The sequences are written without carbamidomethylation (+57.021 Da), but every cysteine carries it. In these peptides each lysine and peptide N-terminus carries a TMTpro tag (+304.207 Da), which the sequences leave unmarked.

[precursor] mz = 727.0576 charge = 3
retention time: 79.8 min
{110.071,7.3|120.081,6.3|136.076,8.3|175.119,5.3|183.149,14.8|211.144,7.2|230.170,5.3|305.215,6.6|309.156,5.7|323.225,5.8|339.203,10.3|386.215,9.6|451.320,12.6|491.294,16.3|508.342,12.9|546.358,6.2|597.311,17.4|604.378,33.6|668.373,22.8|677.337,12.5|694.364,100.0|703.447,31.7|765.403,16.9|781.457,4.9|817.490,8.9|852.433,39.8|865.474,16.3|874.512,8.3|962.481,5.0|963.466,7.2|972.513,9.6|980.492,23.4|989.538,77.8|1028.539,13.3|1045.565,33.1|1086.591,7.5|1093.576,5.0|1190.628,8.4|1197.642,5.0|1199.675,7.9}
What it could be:
1. WLVNGDPLQSAPPNPNR	very strong, 99%
PTMs: only the fixed ones | Monoisotopic mass: 2178.1506 Da | Intensity explained: 76% | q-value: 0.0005 | Species: Rattus norvegicus | Termini: one end was not made by the enzyme
Fragment ions: 175.119: y1 | 183.149: int. PL-CO | 211.144: int. PL | 305.215: cleaved tag | 309.156: int. PPN | 339.203: int. PLQ | 386.215: y3 | 491.294: b1 | 597.311: y5 | 604.378: b2 | 677.337: y6-NH3 | 694.364: y6 | 703.447: b3 | 765.403: y7 | 817.490: b4 | 852.433: y8 | 874.512: b5 | 962.481: y9-H2O | 963.466: y9-NH3 | 972.513: b6-NH3 | 980.492: y9 | 989.538: b6 | 1086.591: b7 | 1093.576: y10 | 1190.628: y11 | 1199.675: b8

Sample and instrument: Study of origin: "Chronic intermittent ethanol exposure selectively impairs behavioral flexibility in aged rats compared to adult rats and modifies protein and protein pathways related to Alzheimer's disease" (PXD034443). Sample organism: Rattus norvegicus. Recorded for this sample: material: hippocampus; time: young adult (8 weeks old at start); tmt mix: ethanol gavage and water gavage rats; fraction: 11. Proteins were digested with trypsin. Acquired on Q Exactive HF.